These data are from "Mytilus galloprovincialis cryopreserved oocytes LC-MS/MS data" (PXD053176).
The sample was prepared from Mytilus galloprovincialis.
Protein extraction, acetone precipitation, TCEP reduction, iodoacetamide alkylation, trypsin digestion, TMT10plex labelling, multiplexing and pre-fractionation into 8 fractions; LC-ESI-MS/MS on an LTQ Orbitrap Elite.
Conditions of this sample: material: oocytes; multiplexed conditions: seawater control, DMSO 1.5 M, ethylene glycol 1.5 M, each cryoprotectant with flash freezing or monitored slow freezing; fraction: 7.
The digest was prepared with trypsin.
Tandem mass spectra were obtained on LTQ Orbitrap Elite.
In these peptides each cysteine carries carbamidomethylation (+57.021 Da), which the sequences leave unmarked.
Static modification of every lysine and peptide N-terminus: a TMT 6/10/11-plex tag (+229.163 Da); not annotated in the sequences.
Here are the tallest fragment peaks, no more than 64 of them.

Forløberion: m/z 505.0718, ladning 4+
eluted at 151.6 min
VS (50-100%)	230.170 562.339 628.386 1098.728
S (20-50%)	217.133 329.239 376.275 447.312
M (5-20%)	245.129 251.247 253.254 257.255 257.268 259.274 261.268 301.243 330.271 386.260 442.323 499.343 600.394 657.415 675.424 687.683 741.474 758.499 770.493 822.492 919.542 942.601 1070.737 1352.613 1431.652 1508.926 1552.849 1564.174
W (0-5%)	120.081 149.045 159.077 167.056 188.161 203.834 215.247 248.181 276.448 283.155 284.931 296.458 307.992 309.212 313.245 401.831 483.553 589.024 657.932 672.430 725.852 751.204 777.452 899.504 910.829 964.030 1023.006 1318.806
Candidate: VLGELKPFLDAK, 99%
Molecular formula: C87[13C]12H164N17[15N]3O23 | Calculated monoisotopic mass: 2016.2592 Da | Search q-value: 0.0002 | Source protein: Uncharacterized protein (MGAL_10B055462, A0A8B6GZE3) | Residues: 501-512 | Organism: Mytilus galloprovincialis
Peak assignments: 376.275 (y1) | 447.312 (y2) | 562.339 (y3) | 675.424 (y4) | 822.492 (y5) | 919.542 (y6) | 329.239 (b1) | 442.323 (b2) | 499.343 (b3) | 628.386 (b4) | 741.474 (b5) | 1098.728 (b6) | 657.415 (y4-H2O) | 301.243 (a1) | 600.394 (a4) | 1070.737 (a6) | 217.133 (internal PF-CO) | 245.129 (internal PF) | 120.081 (F immonium) | 230.170 (whole tag)